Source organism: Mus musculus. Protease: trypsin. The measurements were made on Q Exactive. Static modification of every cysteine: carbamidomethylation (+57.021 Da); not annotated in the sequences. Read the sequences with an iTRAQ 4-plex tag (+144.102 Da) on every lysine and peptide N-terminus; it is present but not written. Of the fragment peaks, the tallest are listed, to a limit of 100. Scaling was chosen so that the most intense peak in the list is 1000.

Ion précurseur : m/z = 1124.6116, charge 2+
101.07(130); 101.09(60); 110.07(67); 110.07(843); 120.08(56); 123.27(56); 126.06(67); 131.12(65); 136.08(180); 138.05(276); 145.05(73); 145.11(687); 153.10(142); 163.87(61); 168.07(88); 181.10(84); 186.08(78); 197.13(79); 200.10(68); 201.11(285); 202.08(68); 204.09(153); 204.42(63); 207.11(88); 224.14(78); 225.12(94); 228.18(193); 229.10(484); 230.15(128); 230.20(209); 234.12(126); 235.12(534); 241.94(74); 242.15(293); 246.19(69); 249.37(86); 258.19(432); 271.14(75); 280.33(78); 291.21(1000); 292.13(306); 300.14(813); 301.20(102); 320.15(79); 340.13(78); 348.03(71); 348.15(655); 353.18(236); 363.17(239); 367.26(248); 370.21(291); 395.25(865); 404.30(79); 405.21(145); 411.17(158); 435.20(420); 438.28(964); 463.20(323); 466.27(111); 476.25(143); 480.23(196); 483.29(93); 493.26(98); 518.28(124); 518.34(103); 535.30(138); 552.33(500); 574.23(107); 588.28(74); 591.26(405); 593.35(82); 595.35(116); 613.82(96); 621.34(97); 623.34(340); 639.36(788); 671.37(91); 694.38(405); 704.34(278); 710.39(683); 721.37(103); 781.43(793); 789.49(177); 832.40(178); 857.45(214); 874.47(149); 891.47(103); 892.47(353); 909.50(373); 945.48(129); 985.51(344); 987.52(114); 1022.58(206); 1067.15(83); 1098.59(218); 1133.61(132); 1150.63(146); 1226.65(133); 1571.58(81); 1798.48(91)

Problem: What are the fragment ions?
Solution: 291.21 = y1 +K, 438.28 = y2 +F, 552.33 = y3 +N, 639.36 = y4 +S, 710.39 = y5 +A, 781.43 = y6 +A, 909.50 = y7 +Q, 1022.58 = y8 +L, 1150.63 = y9 +Q, 258.19 = b1 +I, 395.25 = b2 +H, 623.34 = b4 +PM, 694.38 = b5 +A, 857.45 = b6 +Y, 985.51 = b7 +Q, 1098.59 = b8 +L, 1226.65 = b9 +Q, 613.82 = b9^2, 535.30 = y3-NH3, 621.34 = y4-H2O, 892.47 = y7-NH3, 1133.61 = y9-NH3, 230.20 = a1, 367.26 = a2, 595.35 = a4, 200.10 = int. QA, 201.11 = int. PM-CO, 202.08 = int. SN, 229.10 = int. PM, 235.12 = int. HP, 242.15 = int. QL, 271.14 = int. QAA, 292.13 = int. YQ, 300.14 = int. PMA, 363.17 = int. AYQ, 370.21 = int. QLQ, 405.21 = int. YQL, 463.20 = int. PMAY, 476.25 = int. AYQL, 483.29 = int. QLQL, 591.26 = int. PMAYQ, 704.34 = int. PMAYQL, 101.07 = imm. Q, 110.07 = imm. H, 120.08 = imm. F, 136.08 = imm. Y, 145.11 = intact tag

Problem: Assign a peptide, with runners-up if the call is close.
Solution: IHPMAYQLQLQAASNFK
Est. probability: 99%

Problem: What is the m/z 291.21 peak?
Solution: That peak, m/z 291.21, is y1: the last residue (K), charge 1+.

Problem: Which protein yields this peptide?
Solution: Casein kinase II subunit beta (Csnk2b, P67871), residues 192 to 208.